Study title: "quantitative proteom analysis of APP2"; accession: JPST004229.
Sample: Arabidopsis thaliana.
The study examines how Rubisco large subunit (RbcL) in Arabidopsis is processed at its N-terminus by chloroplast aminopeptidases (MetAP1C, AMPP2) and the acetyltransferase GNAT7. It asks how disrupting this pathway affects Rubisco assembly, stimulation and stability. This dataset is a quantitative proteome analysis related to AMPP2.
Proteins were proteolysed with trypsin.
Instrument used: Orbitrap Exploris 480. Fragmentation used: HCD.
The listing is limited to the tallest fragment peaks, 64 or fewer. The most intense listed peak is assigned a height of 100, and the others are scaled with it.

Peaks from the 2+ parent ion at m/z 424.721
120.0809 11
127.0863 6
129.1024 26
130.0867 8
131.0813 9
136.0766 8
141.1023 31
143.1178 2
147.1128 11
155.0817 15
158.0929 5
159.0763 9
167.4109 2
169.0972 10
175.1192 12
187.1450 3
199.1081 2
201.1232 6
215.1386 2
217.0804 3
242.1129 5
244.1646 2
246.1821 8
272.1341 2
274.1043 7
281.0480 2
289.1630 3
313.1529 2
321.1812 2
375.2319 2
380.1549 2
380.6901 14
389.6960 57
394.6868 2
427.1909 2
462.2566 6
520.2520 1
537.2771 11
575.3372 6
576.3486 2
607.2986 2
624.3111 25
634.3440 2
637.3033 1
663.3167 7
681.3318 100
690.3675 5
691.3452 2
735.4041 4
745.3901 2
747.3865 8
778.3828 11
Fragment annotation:
* 147.1128 = y1
* 246.1821 = y2
* 462.2566 = y4
* 575.3372 = y5
* 690.3675 = y6
* 747.3865 = y7
* 159.0763 = b2
* 274.1043 = b3
* 129.1024 = y1-H2O
* 130.0867 = y1-NH3
* 131.0813 = a2
Sequence: TGDISEVK
Certainty: 0.99
Runners-up: nothing close
Mods: none
Formula: C35H61N9O15
Calculated mass: 847.4287 Da
Bond coverage: 6 of 7
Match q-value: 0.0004
Observed mass: 847.427 Da
Residues the ladder does not order: S5-E6
Another precursor seems to contribute: APGSFTNR, 2+, precursor 425.21. Ions: b2 169.0972, y1 175.1192, y2 289.1630, b4 313.1529, y4 537.2771, y5 624.3111, y6 681.3318, y7 778.3828